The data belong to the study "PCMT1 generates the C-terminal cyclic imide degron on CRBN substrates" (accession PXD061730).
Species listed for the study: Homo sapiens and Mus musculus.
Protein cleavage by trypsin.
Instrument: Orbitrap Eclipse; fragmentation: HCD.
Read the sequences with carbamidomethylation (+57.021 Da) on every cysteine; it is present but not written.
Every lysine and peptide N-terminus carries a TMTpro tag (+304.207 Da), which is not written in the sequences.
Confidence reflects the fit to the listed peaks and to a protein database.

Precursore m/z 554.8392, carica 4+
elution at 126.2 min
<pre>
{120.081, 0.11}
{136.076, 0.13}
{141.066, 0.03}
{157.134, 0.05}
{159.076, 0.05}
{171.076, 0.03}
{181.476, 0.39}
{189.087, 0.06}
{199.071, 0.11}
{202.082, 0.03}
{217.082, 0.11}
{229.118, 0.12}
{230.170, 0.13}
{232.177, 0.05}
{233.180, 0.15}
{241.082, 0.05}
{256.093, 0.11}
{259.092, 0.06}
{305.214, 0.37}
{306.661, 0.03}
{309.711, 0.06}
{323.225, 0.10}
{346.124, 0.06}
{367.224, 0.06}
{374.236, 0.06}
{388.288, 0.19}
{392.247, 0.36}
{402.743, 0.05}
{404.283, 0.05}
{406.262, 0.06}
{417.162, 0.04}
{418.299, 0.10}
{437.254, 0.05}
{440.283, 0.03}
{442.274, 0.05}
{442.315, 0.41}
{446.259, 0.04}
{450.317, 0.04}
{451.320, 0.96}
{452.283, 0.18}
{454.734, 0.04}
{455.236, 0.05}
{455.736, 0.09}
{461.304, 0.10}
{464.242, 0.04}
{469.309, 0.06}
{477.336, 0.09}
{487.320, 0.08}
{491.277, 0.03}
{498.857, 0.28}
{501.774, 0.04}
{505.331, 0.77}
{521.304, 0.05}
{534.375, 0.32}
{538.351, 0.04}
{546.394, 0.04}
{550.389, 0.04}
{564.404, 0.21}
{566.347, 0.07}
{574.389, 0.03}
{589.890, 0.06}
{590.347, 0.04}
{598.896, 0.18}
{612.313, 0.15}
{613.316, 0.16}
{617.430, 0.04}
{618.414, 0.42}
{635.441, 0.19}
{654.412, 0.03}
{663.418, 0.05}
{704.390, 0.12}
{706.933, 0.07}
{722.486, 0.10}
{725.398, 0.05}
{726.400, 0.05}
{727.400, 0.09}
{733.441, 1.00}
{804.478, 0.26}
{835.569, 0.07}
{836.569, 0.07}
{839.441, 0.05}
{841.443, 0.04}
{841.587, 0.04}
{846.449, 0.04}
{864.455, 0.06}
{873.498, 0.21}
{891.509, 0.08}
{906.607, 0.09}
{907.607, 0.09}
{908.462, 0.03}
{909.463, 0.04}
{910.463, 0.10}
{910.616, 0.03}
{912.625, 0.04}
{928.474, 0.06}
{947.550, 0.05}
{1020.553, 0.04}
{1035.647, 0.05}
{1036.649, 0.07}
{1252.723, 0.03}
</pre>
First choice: SLLDASEEAIKK
Confidence: 99%
PTMs: only the fixed ones
Elemental formula: C80[13C]21H173N17[15N]6O30
Calculated mass: 2215.3245 Da
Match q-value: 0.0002
Residues whose order the peaks leave open: none
Peak annotations:
451.32: y1
442.32: y2(2+)
498.86: y3(2+)
534.38: y4(2+)
598.90: y5(2+)
663.42: y6(2+)
706.93: y7(2+)
392.25: b1
505.33: b2
618.41: b3
733.44: b4
804.48: b5
891.51: b6
1020.55: b7
589.89: y5-H2O(2+)
654.41: y6-H2O(2+)
487.32: b2-H2O
873.50: b6-H2O
477.34: a2
141.07: internal AS-H2O
159.08: internal AS
189.09: internal SE-CO
199.07: internal SE-H2O
217.08: internal SE
229.12: internal LD
241.08: internal EE-H2O
259.09: internal EE
346.12: internal SEE
417.16: internal ASEE
546.39: internal IK
617.43: internal AIK
305.21: whole tag